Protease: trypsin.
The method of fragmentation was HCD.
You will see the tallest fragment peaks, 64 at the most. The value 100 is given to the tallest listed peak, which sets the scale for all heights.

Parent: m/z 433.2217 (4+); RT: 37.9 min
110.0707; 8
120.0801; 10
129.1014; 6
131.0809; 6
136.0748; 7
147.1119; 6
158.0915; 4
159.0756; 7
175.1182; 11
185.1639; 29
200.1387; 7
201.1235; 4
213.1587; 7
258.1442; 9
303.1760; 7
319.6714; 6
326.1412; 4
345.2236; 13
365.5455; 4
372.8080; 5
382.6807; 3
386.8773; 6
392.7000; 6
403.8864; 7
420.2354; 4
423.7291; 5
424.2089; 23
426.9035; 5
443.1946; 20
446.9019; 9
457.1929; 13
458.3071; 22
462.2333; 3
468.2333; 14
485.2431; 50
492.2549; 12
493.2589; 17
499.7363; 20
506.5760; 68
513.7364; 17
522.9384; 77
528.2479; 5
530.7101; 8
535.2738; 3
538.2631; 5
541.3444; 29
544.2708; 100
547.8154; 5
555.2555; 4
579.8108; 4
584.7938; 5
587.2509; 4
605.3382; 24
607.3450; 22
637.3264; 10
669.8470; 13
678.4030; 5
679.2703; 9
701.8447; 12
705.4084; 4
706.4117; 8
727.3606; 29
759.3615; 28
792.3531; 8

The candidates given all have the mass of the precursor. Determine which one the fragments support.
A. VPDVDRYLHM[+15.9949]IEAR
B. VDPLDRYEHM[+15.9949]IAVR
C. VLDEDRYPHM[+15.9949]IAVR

Option C, VLDEDRYPHM[+15.9949]IAVR. Looking at matched b and y ions, we get 2 for A, 6 for B and 15 for C.

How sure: 99%
Fragment ions:
544.27 → y13+++
506.58 → y12+++
185.16 → a2+
727.36 → y12-CH4SO++
541.34 → y5-CH4SO+
759.36 → y12++
605.34 → y5+
458.31 → y4+
468.23 → y11+++
669.85 → y11-CH4SO++
345.22 → y3+
701.84 → y11++
175.12 → y1+
637.33 → y10++
110.07 → Imm-H
303.18 → y5++
213.16 → b2+
136.07 → Imm-Y
386.88 → y9+++
547.82 → y9-CH4SO++
678.40 → y6-CH4SO+
420.24 → y7++
158.09 → y1-NH3+
579.81 → y9++